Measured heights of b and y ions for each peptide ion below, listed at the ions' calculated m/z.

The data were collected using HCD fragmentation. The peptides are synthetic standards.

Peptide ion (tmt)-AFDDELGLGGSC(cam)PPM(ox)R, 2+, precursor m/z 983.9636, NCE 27
175.119 14 y1
301.207 39 b1
419.207 3 y3
448.276 20 b2
516.260 32 y4
563.303 100 b3
676.291 4 y5
678.330 84 b4
763.323 2 y6
807.372 27 b5
820.344 4 y7
877.365 16 y8
920.456 24 b6
977.478 14 b7
990.450 5 y9
1047.471 13 y10
1090.562 17 b8
1147.583 5 b9
1160.555 7 y11
1204.605 3 b10
1289.598 15 y12
1291.637 4 b11
1404.625 11 y13
1451.667 10 b12

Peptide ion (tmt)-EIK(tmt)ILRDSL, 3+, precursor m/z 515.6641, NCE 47
132.102 15 y1
219.134 9 y2
359.213 50 b1
415.281 100 b3 2+
471.823 47 b4 2+
472.297 27 b2
490.262 9 y4
528.365 17 b5 2+
537.348 17 y7 2+
593.890 8 y8 2+
603.346 12 y5
716.430 6 y6

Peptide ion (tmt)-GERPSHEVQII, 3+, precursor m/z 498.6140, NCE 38
132.102 10 y1
245.186 6 y2
378.714 1 b5 2+
416.234 1 b2
447.243 27 b6 2+
511.764 100 b7 2+
561.299 62 b8 2+
572.335 1 b3
625.328 71 b9 2+
681.870 1 b10 2+
1022.522 2 b7
1121.590 2 b8

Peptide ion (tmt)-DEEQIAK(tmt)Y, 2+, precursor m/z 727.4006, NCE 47
345.197 65 b1
474.240 53 b2
539.339 16 y2
603.282 87 b3
610.376 18 y3
723.460 8 y4
731.341 100 b4
844.425 21 b5
851.519 3 y5
915.462 9 b6

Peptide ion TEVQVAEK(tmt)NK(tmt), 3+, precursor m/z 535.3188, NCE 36
231.098 66 b2
330.166 10 b3
376.276 10 y1
424.292 16 y3 2+
458.225 5 b4
488.813 23 y4 2+
490.319 11 y2
524.332 100 y5 2+
557.293 1 b5
573.866 89 y6 2+
637.895 56 y7 2+
687.429 43 y8 2+
751.951 2 y9 2+
976.619 1 y4
1047.656 3 y5
1146.725 1 y6

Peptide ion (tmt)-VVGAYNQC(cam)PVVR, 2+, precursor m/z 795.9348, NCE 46
175.119 96 y1
274.187 13 y2
329.239 100 b1
373.256 5 y3
428.307 35 b2
470.309 33 y4
485.328 61 b3
556.366 92 b4
630.339 8 y5
719.429 34 b5
758.398 3 y6
833.472 21 b6
872.441 4 y7
961.530 6 b7
1035.504 2 y8
1106.541 2 y9
1121.561 2 b8
1163.563 7 y10
1262.631 4 y11

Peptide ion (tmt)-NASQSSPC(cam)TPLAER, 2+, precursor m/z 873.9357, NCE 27
175.119 98 y1
304.162 11 y2
344.213 62 b1
375.199 9 y3
415.250 61 b2
502.282 32 b3
585.336 46 y5
630.341 39 b4
686.383 11 y6
717.373 38 b5
804.405 100 b6
846.414 5 y7
943.467 70 y8
1030.499 27 y9
1061.488 11 b8
1117.531 27 y10
1162.536 36 b9
1245.589 11 y11
1332.621 23 y12
1403.658 12 y13
1572.753 12 b13

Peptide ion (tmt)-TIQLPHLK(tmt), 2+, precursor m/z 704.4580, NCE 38
331.218 44 b1
362.239 5 y4 2+
376.276 57 y1
444.302 35 b2
460.282 5 b6 2+
489.360 50 y2
539.353 1 y7 2+
572.361 99 b3
626.419 22 y3
685.445 55 b4
723.471 100 y4
782.497 2 b5
836.556 10 y5
919.556 11 b6
964.614 4 y6
1032.640 4 b7
1077.698 5 y7

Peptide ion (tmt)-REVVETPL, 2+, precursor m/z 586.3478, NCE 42
132.102 1 y1
229.155 100 y2
330.202 4 y3
357.229 8 b4 2+
386.271 7 b1
421.750 38 b5 2+
472.274 8 b6 2+
515.314 6 b2
520.801 3 b7 2+
614.382 7 b3
713.451 7 b4
842.493 22 b5
943.541 4 b6

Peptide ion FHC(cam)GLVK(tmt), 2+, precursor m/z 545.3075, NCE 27
285.135 100 b2
376.276 29 y1
403.244 5 y5 2+
445.165 28 b3
471.773 41 y6 2+
475.344 27 y2
502.187 3 b4
588.428 6 y3
615.271 9 b5
645.450 39 y4
714.339 7 b6
805.480 80 y5

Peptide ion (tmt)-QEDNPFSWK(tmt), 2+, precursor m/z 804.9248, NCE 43
358.229 65 b1
376.276 70 y1
487.271 33 b2
562.355 35 y2
602.298 100 b3
649.387 31 y3
716.341 54 b4
796.456 6 y4
813.394 11 b5
893.508 23 y5
960.462 5 b6
1007.551 5 y6
1047.495 4 b7
1122.578 1 y7
1251.621 2 y8

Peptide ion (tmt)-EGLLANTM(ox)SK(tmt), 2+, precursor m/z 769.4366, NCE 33
359.213 69 b1
376.276 50 y1
416.234 27 b2
463.308 28 y2
529.318 100 b3
610.343 9 y3
642.402 68 b4
711.391 11 y4
713.440 59 b5
825.434 15 y5
827.482 26 b6
896.471 22 y6
928.530 18 b7
1009.555 10 y7
1179.661 12 y9

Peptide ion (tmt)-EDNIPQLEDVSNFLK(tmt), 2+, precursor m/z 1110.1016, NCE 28
359.213 8 b1
376.276 24 y1
474.240 37 b2
489.360 10 y2
588.283 28 b3
636.428 7 y3
701.367 100 b4
750.471 5 y4
759.922 4 y11 2+
798.419 2 b5
837.503 12 y5
926.478 6 b6
936.572 19 y6
1039.562 8 b7
1051.599 8 y7
1168.605 6 b8
1180.641 7 y8
1283.632 10 b9
1293.725 4 y9
1382.700 3 b10
1421.784 1 y10
1469.732 1 b11
1518.837 31 y11
1583.775 1 b12
1745.964 3 y13

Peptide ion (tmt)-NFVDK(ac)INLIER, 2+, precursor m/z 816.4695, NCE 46
175.119 100 y1
304.162 14 y2
344.213 98 b1
417.246 10 y3
464.285 8 y7 2+
491.282 48 b2
530.330 8 y4
590.350 21 b3
644.373 5 y5
705.377 64 b4
757.457 4 y6
875.482 24 b5
927.562 17 y7
988.567 3 b6
1042.589 2 y8
1102.609 4 b7
1141.658 2 y9
1288.726 1 y10